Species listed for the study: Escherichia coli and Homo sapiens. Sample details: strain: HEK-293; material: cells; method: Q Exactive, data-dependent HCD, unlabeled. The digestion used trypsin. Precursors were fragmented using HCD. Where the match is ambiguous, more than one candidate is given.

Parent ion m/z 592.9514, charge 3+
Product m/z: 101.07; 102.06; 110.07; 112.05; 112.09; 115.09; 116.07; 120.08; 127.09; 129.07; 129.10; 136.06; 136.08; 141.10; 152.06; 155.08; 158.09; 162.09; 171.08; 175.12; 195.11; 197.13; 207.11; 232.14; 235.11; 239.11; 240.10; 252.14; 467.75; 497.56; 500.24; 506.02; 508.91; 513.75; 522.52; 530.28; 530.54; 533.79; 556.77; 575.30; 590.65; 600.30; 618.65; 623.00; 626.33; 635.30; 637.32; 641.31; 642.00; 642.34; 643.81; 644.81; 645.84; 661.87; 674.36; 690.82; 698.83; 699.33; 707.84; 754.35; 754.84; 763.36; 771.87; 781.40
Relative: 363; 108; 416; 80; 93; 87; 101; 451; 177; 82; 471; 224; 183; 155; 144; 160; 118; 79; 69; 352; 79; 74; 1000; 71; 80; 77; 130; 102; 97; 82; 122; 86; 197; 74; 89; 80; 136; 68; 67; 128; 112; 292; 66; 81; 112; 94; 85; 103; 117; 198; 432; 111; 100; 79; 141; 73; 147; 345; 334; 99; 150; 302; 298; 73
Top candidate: SFQQSSLSRDSQGHGR, 0.99
Calculated mass: 1775.8299 Da; Error: +1.4 ppm; Bonds covered: 9 of 15; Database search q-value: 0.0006; Neutral mass: 1775.832 Da
Identified fragments: 175.12: y1, 232.14: y2, 641.31: y6, 500.24: y9++, 556.77: y10++, 600.30: y11++, 643.81: y12++, 707.84: y13++, 771.87: y14++, 235.11: b2, 158.09: y1-NH3, 635.30: y12-NH3++, 698.83: y13-H2O++, 699.33: y13-NH3++, 763.36: y14-NH3++, 207.11: a2, 101.07: Imm-Q, 110.07: Imm-H, 112.09: Imm-R-NH3, 120.08: Imm-F